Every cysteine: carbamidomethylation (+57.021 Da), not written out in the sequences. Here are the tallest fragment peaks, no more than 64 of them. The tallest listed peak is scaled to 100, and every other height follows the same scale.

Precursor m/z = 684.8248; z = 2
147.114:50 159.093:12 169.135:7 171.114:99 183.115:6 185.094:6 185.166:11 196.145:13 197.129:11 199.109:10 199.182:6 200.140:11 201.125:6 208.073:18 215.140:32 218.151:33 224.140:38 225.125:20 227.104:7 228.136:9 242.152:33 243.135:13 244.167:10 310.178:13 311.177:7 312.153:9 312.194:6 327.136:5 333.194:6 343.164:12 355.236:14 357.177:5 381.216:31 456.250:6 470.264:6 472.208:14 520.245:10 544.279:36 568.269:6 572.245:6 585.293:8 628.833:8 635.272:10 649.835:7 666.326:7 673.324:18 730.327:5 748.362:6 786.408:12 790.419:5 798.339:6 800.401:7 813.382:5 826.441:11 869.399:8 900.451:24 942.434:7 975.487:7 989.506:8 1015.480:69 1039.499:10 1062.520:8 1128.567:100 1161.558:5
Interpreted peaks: y1 147.114 | y2 310.178 | y4 572.245 | y5^2+ 343.164 | y6 813.382 | y7 942.434 | y8^2+ 520.245 | b2 243.135 | y8-CH4SO 975.487 | y9-CH4SO 1062.520 | b2-H2O 225.125 | b3-H2O 312.153 | a2 215.140
Putative peptide: EISPEQLM(ox)DYK (confidence 0.99)
Mods: oxidation on M8
Molecular formula: C59H93N13O22S
Share of listed intensity explained: 19%
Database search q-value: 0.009
Measured neutral mass: 1367.635 Da
Order not shown by the fragments: E1-I2, M8-D9

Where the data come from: The sample derives from Bombyx mori. Sample conditions: material: whole animal; time: egg, freshly laid (white); stage: egg. Proteolysis was carried out with trypsin. Data were collected with HCD fragmentation on Orbitrap Exploris 480.